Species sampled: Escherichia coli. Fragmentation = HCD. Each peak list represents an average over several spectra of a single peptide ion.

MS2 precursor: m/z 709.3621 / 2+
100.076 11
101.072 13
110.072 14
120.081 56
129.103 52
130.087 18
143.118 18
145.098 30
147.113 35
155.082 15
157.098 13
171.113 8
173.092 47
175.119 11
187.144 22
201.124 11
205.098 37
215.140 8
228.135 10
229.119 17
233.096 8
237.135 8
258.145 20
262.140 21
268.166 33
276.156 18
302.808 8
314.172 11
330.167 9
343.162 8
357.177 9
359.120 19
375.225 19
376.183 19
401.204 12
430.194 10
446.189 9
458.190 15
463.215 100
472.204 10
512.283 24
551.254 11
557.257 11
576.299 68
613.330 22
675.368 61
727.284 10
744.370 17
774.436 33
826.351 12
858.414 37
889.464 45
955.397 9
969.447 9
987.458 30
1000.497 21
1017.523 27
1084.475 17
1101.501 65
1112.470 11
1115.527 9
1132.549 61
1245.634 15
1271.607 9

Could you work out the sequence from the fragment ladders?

The precursor ion at m/z 709.3621 carries charge 2+, so its neutral mass is 1416.710 Da.

y series (read from the C-terminus; start 19.018, water plus a proton):
y1 147.113: +128.095 = K
y2 262.140: +115.027 = D
y3 376.183: +114.043 = N
y4 463.215: +87.032 = S
y5 576.299: +113.084 = L/I
y6 675.368: +99.069 = V
y7 774.436: +99.068 = V
y8 889.464: +115.028 = D
y9 1017.523: +128.059 = Q
y10 1132.549: +115.026 = D
y11 1245.634: +113.085 = L/I
From the final y ion to the full peptide (MH+): 172.08 = possibly A + T (order not shown)

Beginning at a proton (1.007), read the b ions from the N-terminus:
b2 173.092: +172.085 = possibly A + T (order not shown)
b4 401.204: +228.112 = possibly D + L/I, or E + V, or M + P (order not shown)
b(n) 1271.607: +870.403 = a gap, not read here
Gap between the last b ion and the whole peptide (MH+, less water): 128.10 = K

Together the steps give <172.085>LDQDVVLSNDK, with each open stretch written as its mass. Read L as L or I.

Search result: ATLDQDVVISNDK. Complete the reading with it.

- AT: calculated 172.085, observed 172.085
Peptide mass: 1416.710 Da (calculated).

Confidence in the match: 0.99
Peak annotations:
y1	147.113
y2	262.140
y3	376.183
y4	463.215
y5	576.299
y6	675.368
y7	774.436
y8	889.464
y9	1017.523
y10	1132.549
y11	1245.634
b2	173.092
b4	401.204
b12	1271.607
y1-18	129.103
y1-17	130.087
y4-17	446.189
y9-17	1000.497
y10-17	1115.527
b2-18	155.082
b3-18	268.166
a2	145.098
TL-28 internal	187.144
IS internal	201.124
TL internal	215.140
LD internal	229.119
DVV internal	314.172
TLD internal	330.167
QDV internal	343.162
LDQ internal	357.177
DQD internal	359.120
ISND internal	430.194
DQDV internal	458.190
LDQD internal	472.204
imm(Q)	101.072